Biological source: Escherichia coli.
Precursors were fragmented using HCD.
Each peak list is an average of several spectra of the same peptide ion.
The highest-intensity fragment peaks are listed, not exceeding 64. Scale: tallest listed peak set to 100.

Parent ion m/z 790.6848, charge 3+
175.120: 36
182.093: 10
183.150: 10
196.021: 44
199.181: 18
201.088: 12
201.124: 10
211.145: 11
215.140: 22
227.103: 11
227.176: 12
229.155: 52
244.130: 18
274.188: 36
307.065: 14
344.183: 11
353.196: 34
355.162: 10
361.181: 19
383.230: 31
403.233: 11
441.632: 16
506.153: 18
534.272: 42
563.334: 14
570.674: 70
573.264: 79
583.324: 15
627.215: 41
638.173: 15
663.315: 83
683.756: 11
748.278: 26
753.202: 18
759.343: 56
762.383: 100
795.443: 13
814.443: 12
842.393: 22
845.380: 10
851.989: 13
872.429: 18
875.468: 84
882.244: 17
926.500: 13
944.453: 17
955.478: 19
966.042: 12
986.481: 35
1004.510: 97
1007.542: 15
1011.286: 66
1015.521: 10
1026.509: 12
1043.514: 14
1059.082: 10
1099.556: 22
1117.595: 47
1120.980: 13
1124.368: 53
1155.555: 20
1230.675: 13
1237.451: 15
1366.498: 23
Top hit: C(+203.08)DMVDDEELLELVEMEVR (prob. 0.99)
Modifications: an N-acetylhexosamine on C1
Calculated monoisotopic mass: 2369.0324 Da
Share of listed intensity explained: 31%
Stretches of unproven order: C1-E8
Matched peaks: 175.120 = y1+ +R | 274.188 = y2+ +V | 403.233 = y3+ +E | 534.272 = y4+ +M | 663.315 = y5+ +E | 762.383 = y6+ +V | 875.468 = y7+ +L | 1004.510 = y8+ +E | 1117.595 = y9+ +L | 1230.675 = y10+ +L